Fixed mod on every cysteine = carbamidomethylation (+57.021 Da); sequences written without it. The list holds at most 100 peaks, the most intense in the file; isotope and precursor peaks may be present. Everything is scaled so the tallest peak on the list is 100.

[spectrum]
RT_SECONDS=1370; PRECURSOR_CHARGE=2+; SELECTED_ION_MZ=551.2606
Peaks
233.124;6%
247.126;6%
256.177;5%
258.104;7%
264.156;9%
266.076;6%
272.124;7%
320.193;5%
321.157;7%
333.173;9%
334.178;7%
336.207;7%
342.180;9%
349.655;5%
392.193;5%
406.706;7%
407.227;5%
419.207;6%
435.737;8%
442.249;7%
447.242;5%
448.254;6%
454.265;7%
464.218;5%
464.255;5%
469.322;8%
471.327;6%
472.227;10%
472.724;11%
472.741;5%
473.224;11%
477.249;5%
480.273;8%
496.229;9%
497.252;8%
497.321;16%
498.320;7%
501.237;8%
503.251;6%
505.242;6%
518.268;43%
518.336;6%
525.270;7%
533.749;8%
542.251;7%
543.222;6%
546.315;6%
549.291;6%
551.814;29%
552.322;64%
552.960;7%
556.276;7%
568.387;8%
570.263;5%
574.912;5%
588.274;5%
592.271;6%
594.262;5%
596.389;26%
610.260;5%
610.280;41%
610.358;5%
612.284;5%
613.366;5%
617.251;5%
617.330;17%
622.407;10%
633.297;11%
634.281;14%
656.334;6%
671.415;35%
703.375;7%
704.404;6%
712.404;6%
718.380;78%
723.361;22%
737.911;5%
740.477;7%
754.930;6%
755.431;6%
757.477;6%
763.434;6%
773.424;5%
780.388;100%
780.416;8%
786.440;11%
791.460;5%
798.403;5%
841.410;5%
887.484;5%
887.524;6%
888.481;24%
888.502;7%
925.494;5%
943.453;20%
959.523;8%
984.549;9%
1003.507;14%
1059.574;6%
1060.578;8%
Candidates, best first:
1) GTYGLNYGEK, probability 0.99
Formula: C49H72N12O17
Share of listed intensity explained: 23%
Cleavages seen: 6 of 9
Neutral mass: 1100.507 Da
Specificity: one end was not made by the enzyme
Order taken from the database: G1-T2, G8-K10
Fragment matches: 333.173 (y3) | 496.229 (y4) | 610.280 (y5) | 723.361 (y6) | 780.388 (y7) | 943.453 (y8) | 472.227 (y8²⁺) | 592.271 (y5-H2O) | 588.274 (b6-H2O) | 542.251 (precursor-H2O²⁺) | 472.724 (y8²⁺ isotope) | 473.224 (y8²⁺ 2nd isotope)

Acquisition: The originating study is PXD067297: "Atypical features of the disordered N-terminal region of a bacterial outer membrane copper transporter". Species: Caulobacter vibrioides NA1000. Conditions of this sample: strain: NA1000; medium: PYE. The proteins underwent trypsin digestion. Measured on timsTOF Pro.